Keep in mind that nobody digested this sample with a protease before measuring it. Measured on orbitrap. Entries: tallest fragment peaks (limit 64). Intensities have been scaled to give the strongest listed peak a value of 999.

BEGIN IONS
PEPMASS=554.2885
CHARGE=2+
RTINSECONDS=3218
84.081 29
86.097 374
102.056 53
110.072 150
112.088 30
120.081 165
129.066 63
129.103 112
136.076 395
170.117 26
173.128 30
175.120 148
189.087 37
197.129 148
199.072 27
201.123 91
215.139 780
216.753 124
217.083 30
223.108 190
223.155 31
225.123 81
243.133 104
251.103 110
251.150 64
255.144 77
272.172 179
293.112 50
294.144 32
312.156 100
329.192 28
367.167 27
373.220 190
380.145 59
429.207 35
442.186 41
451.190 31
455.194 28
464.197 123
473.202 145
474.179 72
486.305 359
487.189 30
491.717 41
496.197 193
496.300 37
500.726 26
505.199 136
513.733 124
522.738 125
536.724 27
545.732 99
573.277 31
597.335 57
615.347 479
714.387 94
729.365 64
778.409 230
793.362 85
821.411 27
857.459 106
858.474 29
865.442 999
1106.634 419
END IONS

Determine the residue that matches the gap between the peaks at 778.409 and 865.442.
The gap equals 87.033 and corresponds to serine (S), which has a residue mass of 87.032.

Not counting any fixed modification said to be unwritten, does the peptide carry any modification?
None.

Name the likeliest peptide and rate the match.
- EISYEITPR, 99%

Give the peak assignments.
86.097 = immonium L/I | 102.056 = a1 | 112.088 = immonium R-NH3 | 136.076 = immonium Y | 173.128 = internal-IS-CO | 175.120 = y1 | 201.123 = internal-IS | 215.139 = a2 | 223.108 = internal-SY-CO | 225.123 = b2-H2O | 243.133 = b2 | 251.103 = internal-SY | 255.144 = y2-NH3 | 272.172 = y2 | 293.112 = internal-YE | 312.156 = b3-H2O | 373.220 = y3 | 380.145 = internal-SYE | 486.305 = y4 | 597.335 = y5-H2O | 615.347 = y5 | 778.409 = y6 | 865.442 = y7

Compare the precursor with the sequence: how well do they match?
Since the calculated m/z is 554.2877, the error works out to +1.5 ppm.

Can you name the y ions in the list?
y1, y2, y3, y4, y5, y6 and y7.

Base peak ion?
What appears at m/z 865.442 is y7, namely the last 7 residues (SYEITPR), charge 1+.